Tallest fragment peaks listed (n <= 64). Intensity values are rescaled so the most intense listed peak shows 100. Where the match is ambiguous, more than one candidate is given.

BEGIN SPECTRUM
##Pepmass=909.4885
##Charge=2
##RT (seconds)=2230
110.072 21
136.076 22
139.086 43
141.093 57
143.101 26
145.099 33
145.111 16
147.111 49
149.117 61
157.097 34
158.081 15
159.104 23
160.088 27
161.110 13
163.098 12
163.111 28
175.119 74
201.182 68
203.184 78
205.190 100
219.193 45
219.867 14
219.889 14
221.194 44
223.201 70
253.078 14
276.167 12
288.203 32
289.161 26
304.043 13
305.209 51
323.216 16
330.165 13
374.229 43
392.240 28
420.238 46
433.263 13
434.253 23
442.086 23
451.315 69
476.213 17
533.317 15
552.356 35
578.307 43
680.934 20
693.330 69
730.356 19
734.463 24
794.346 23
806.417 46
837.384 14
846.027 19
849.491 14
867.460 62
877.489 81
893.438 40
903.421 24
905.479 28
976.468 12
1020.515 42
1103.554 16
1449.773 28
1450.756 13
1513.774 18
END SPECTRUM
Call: [iTRAQ8plex]-SADDLVDM[Oxidation]VTK[iTRAQ8plex]
Chance of being right: 99%
Molecular formula: C63[13C]14H132N18[15N]2O27S | Calculated monoisotopic mass: 1816.9702 Da | Mass error: -4.3 ppm | Intensity explained: 25% | Backbone bonds with an ion: 8 of 10 | Protein match: Spz1 (G5CJW3) | Taxon: Penaeus vannamei | Neutral mass: 1816.962 Da | Order not fixed by the main ion series: A2-D3, M8-V9
Peak assignments:
y(1) 451.315
y(2) 552.356
b(1) 392.240
b(3) 578.307
b(4) 693.330
b(5) 806.417
b(6) 905.479
b(7) 1020.515
y(4)-CH4SO 734.463
y(5)-CH4SO 849.491
a(6) 877.489
cleaved tag 305.209

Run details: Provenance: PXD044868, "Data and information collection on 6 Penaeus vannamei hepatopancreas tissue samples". Sample from Penaeus vannamei. Experimental condition: material: hepatopancreas; treatment: white spot syndrome virus infection; time: 12 h post infection. Digestion: trypsin. Instrument: Q Exactive HF.